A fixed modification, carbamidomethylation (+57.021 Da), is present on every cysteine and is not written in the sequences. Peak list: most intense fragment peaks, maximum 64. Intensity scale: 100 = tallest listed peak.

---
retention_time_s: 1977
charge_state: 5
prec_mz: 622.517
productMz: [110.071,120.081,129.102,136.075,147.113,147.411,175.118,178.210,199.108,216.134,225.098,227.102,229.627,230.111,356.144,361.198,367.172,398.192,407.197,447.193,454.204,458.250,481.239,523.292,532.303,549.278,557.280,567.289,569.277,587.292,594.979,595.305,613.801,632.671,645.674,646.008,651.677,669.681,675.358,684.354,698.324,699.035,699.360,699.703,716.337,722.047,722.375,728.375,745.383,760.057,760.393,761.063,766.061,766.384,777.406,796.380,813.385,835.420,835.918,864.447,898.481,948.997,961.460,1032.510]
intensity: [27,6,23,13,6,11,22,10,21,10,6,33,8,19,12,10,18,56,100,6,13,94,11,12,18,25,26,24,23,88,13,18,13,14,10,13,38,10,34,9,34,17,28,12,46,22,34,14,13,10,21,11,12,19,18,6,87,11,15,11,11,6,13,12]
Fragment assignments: 110.071 = immonium H, 175.118 = y1, 199.108 = internal PE-CO, 216.134 = internal SK, 227.102 = internal PE, 229.627 = y3 2+, 230.111 = internal AAS, 356.144 = internal PEE, 361.198 = y2, 367.172 = b3, 398.192 = y6-H2O 2+, 407.197 = y6 2+, 454.204 = b4, 458.250 = y3, 523.292 = b10-H2O 2+, 532.303 = b10 2+, 549.278 = b5-H2O, 557.280 = b15 3+, 567.289 = b5, 569.277 = y15 3+, 587.292 = y4, 594.979 = b16 3+, 595.305 = b16 3+ isotope, 632.671 = b17 3+, 651.677 = b18 3+, 675.358 = b19 3+, 698.324 = y5-H2O, 699.035 = b20 3+, 699.360 = b20 3+ isotope, 699.703 = b20 3+ 2nd isotope, 716.337 = y5, 760.393 = b7-NH3, 766.061 = b22 3+, 766.384 = b22 3+ isotope, 813.385 = y6, 835.420 = b15 2+, 835.918 = b15 2+ isotope, 864.447 = b8
Top hit: QHTSLPLSKAPENEHLLGAASNPEEPWR
Confidence in the match: 99%
Elemental formula: C136H210N40O44; Calculated mass: 3107.5425 Da; Backbone bonds with an ion: 18 of 27

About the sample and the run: Conditions of this sample: run type: standard; material: synthetic tryptic peptide pool. Tandem mass spectra were obtained on Orbitrap Fusion ETD by means of HCD fragmentation. These are synthetic peptides, not a digest.